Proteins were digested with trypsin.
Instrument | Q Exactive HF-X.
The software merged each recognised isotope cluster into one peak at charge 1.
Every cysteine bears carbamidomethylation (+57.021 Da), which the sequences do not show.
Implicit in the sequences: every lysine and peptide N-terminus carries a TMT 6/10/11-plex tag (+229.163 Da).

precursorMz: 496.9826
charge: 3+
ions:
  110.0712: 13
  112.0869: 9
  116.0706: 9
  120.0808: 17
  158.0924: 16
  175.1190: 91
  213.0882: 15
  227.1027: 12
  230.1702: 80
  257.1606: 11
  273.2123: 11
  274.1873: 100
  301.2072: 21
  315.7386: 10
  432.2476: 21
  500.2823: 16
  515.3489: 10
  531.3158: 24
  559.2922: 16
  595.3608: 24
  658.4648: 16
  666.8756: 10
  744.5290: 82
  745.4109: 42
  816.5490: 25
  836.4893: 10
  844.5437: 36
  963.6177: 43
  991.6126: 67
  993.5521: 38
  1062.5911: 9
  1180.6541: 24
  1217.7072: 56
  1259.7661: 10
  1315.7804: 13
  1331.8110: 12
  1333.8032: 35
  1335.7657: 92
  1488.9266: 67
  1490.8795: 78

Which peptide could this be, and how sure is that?
AMVVDLVKR (high)

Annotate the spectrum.
m/z 175.1190: y1
m/z 744.5290: y4
m/z 301.2072: b1
m/z 432.2476: b2
m/z 531.3158: b3
m/z 745.4109: b5
m/z 158.0924: y1-NH3
m/z 515.3489: y2-NH3
m/z 273.2123: a1
m/z 1488.9266: precursor
m/z 112.0869: immonium R-NH3
m/z 230.1702: whole tag